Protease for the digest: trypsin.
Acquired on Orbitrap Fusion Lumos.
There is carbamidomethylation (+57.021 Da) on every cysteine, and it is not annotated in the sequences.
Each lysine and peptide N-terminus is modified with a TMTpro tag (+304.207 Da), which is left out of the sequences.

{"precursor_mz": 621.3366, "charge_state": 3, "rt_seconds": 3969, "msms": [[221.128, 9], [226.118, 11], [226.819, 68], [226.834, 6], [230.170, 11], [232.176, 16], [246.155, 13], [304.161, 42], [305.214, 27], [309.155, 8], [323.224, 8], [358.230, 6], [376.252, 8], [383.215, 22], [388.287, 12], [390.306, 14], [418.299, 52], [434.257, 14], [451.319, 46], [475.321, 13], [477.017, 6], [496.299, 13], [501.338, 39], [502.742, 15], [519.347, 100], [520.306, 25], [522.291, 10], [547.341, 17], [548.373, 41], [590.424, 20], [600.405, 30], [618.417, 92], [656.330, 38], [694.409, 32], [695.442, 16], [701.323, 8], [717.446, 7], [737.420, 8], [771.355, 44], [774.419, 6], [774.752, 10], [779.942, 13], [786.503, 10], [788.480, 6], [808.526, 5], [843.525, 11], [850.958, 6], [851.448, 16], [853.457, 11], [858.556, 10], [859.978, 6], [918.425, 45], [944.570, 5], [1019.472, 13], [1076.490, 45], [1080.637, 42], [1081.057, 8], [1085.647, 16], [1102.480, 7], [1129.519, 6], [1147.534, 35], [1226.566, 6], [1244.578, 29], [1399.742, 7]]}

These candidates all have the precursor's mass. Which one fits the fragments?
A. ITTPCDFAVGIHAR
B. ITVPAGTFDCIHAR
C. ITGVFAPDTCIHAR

Answer: B
The b and y ions that match come to 6 for A, 16 for B and 6 for C.

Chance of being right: 99%
Marked peaks: [(226.118, "internal PAG"), (246.155, "y2"), (305.214, "whole tag"), (383.215, "y3"), (390.306, "a1"), (418.299, "b1"), (496.299, "y4"), (501.338, "b2-18"), (519.347, "b2"), (590.424, "a3"), (600.405, "b3-18"), (618.417, "b3"), (656.330, "y5"), (771.355, "y6"), (786.503, "b5"), (843.525, "b6"), (918.425, "y7"), (944.570, "b7"), (1019.472, "y8"), (1076.490, "y9"), (1129.519, "y10-18"), (1147.534, "y10"), (1226.566, "y11-18"), (1244.578, "y11")]